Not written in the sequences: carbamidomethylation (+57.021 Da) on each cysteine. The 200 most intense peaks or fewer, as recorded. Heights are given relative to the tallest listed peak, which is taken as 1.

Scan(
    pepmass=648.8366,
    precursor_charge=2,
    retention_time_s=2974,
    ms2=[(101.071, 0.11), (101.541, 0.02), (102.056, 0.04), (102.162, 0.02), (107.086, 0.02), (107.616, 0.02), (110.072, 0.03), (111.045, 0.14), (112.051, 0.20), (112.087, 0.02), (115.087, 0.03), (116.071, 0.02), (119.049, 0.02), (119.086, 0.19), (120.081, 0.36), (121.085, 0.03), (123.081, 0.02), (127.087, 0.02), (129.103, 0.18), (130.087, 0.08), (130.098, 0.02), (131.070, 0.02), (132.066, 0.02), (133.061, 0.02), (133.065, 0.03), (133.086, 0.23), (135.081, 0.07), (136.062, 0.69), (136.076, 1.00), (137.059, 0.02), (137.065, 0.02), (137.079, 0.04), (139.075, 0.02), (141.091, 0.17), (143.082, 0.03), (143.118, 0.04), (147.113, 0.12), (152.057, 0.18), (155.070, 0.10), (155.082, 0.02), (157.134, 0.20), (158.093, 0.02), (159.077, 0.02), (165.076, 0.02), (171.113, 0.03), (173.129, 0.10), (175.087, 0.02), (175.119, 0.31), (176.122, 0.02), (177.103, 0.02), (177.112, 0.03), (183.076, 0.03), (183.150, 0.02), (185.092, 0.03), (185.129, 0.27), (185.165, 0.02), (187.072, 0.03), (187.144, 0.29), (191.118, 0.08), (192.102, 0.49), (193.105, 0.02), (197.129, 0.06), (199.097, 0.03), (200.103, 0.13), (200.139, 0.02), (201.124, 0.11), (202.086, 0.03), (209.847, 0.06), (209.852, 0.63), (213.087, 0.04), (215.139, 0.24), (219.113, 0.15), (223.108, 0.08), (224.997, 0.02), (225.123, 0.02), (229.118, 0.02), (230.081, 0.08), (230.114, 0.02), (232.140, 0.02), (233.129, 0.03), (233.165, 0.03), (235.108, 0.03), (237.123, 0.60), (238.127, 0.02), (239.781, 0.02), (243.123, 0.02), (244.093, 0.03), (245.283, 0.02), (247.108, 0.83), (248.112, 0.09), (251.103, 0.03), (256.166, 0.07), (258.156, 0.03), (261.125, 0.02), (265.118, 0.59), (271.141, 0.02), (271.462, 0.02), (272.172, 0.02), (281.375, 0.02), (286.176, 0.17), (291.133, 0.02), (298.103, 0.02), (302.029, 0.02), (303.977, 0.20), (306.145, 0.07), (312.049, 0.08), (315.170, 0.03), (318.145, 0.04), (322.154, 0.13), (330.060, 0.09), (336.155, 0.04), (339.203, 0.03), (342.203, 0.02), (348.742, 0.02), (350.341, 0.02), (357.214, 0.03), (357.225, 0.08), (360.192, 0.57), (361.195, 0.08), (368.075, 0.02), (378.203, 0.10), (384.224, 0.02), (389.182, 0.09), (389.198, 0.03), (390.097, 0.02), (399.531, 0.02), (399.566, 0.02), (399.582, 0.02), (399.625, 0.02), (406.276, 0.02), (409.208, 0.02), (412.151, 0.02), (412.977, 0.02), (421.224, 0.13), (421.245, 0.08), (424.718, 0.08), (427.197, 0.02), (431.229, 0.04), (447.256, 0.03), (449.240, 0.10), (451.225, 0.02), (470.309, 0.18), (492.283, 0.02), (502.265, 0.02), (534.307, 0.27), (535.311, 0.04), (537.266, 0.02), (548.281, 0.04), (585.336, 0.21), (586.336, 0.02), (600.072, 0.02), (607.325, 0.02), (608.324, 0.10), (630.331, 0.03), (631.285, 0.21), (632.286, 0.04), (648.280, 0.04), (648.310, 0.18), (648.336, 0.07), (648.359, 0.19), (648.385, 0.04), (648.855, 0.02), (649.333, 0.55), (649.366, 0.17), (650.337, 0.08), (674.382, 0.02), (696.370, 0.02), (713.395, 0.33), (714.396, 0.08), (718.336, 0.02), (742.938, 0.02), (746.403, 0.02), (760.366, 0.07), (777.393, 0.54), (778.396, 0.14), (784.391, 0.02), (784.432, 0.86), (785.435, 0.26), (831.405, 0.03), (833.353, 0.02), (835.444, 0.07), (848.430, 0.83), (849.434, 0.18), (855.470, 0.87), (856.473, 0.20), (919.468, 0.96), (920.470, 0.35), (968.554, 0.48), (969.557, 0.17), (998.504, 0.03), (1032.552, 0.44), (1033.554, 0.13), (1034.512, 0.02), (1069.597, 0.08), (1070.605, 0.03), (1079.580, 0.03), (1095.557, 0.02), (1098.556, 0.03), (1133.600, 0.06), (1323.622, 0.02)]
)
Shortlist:
  YTLAAQDLVM[Oxidation]R [99%]
Mods: oxidation on M10 | Monoisotopic mass: 1295.6544 Da | Explained intensity: 62% | Bonds covered: 9 of 10 | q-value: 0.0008 | Protein match: Protein phosphatase 1H (Ppm1h, Q3UYC0) | Protein positions: 466-476 | Taxon: Mus musculus | Stretches of unproven order: Q6-D7
Peak labels:
imm(Q): 101.071
imm(R-NH3): 112.087
AA-CO internal: 115.087
imm(Y): 136.076
imm(Y) isotope: 137.079
AA internal: 143.082
LA-CO internal: 157.134
y1-NH3: 158.093
y1: 175.119
y1 isotope: 176.122
LA internal: 185.129
TL-CO internal: 187.144
TL-H2O internal: 197.129
AQ internal: 200.103
DL-CO internal: 201.124
TL internal: 215.139
DL internal: 229.118
a2: 237.123
a2 isotope: 238.127
QD internal: 244.093
b2-H2O: 247.108
b2-H2O isotope: 248.112
LAA internal: 256.166
y2-CH4SO: 258.156
b2: 265.118
AAQ internal: 271.141
TLA internal: 286.176
y2: 322.154
TLAA internal: 357.214
y3-CH4SO: 357.225
b3-H2O: 360.192
b3-H2O isotope: 361.195
b3: 378.203
LAAQ internal: 384.224
y6++: 389.198
y3: 421.224
a4: 421.245
y7++: 424.718
b4-H2O: 431.229
b4: 449.240
y4-CH4SO: 470.309
b5-H2O: 502.265
y4: 534.307
y4 isotope: 535.311
y5-CH4SO: 585.336
y5-CH4SO isotope: 586.336
b6-H2O: 630.331
y6-CH4SO: 713.395
y6-CH4SO isotope: 714.396
y6-NH3: 760.366
y6: 777.393
y6 isotope: 778.396
y7-CH4SO: 784.432
y7-CH4SO isotope: 785.435
y7-NH3: 831.405
y7: 848.430
y7 isotope: 849.434
y8-CH4SO: 855.470
y8-CH4SO isotope: 856.473
y8: 919.468
y8 isotope: 920.470
y9-CH4SO: 968.554
y9-CH4SO isotope: 969.557
y9: 1032.552
y9 isotope: 1033.554
y10-CH4SO: 1069.597
y10-CH4SO isotope: 1070.605
y10: 1133.600

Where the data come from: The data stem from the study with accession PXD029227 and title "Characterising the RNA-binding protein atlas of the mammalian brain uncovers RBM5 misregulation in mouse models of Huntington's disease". The sample under study is from Mus musculus. The sample: material: brain hemisphere dissociated cells; genotype: wild type (R6/2 littermate); treatment: UV cross-linked (254 nm); extract: oligo(dT) pull-down of RNA-bound peptides; method: Q Exactive HF, C18 nanoLC, DDA. The proteins underwent trypsin digestion. Fragmentation was carried out by HCD.